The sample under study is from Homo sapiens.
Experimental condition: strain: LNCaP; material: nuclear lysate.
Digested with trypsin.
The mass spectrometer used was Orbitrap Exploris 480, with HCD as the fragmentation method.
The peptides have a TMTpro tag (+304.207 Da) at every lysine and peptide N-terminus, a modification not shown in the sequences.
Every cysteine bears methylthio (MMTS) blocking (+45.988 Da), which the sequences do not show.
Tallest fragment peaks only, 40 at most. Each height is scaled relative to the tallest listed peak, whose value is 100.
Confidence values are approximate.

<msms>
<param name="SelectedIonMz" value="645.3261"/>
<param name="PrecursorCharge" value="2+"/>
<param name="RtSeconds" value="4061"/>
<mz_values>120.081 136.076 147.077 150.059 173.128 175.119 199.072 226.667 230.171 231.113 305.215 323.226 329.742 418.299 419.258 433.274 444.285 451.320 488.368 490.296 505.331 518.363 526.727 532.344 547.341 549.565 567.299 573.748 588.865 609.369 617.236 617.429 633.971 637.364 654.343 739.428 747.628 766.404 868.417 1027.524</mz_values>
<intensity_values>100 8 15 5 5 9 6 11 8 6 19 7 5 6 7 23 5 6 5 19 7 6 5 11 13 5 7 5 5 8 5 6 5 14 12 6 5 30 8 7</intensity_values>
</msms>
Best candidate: QGFEFNIM
Confidence: firm
Next best: n/a
PTMs: only the fixed ones; Chemical formula: C53[13C]7H89N11[15N]2O16S; Monoisotopic mass: 1288.6446 Da; Explained intensity: 50%; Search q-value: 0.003; Source protein: Septin-9 (SEPTIN9, Q9UHD8); Protein positions: 295-302; Taxon: Homo sapiens; Measured neutral mass: 1288.638 Da; Peptide ends: one end was not made by the enzyme; Residues the ladder does not order: F5-N6
Labelled peaks: {"Imm-F": 120.08, "b4": 766.40, "b1": 433.27, "b2": 490.30, "whole tag": 305.22, "b3": 637.36, "a3": 609.37, "b6": 1027.52, "y1": 150.06}